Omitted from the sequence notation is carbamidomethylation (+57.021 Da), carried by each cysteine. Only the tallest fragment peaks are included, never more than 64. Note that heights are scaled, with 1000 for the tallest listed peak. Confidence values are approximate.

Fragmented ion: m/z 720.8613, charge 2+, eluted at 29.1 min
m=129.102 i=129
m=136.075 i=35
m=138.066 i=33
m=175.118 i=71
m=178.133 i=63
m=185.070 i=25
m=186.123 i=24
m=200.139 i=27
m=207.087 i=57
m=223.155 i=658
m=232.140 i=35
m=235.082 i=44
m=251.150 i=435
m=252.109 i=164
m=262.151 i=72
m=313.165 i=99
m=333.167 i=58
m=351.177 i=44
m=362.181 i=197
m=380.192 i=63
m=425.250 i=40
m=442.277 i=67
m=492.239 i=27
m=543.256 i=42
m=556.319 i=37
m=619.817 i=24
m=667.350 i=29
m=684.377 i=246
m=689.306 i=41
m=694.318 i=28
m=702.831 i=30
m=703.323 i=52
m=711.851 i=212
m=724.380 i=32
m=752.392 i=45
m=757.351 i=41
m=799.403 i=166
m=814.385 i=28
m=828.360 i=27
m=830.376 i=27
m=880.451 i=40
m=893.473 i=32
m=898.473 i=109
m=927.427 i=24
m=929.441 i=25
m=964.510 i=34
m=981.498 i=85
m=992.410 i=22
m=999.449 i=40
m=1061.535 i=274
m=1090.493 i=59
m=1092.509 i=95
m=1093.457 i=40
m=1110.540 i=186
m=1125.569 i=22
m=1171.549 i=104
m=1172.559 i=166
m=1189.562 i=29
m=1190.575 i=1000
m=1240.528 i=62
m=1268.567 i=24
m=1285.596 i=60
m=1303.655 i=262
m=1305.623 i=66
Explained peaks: 1190.575 -> y10+ | 223.155 -> a2+ | 251.150 -> b2+ | 1061.535 -> y9+ | 1303.655 -> y11+ | 684.377 -> y6+ | 711.851 -> parent-H2O++ | 362.181 -> b3-H2O+ | 799.403 -> y7+ | 1172.559 -> y10-H2O+ | 898.473 -> y8+ | 175.118 -> y1+ | 442.277 -> y4+ | 380.192 -> b3+ | 543.256 -> b4+ | 757.351 -> b6+ | 425.250 -> y4-NH3+ | 999.449 -> b8+ | 556.319 -> y5+ | 136.075 -> immonium Y | 232.140 -> y2+ | 667.350 -> y6-NH3+
Peptide candidates:
1) HIEYVDQNPIGR - firm, 99%
Molecular formula: C63H97N19O20; Theoretical neutral mass: 1439.7157 Da; Intensity explained: 66%; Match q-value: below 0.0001; From protein: UvrABC system protein A (Fjoh_2429, A5FH69); Species: Flavobacterium johnsoniae

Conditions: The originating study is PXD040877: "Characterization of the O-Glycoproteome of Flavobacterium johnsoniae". The sample was obtained from Flavobacterium johnsoniae UW101. Cleaved with trypsin. The instrument was Orbitrap Fusion Lumos.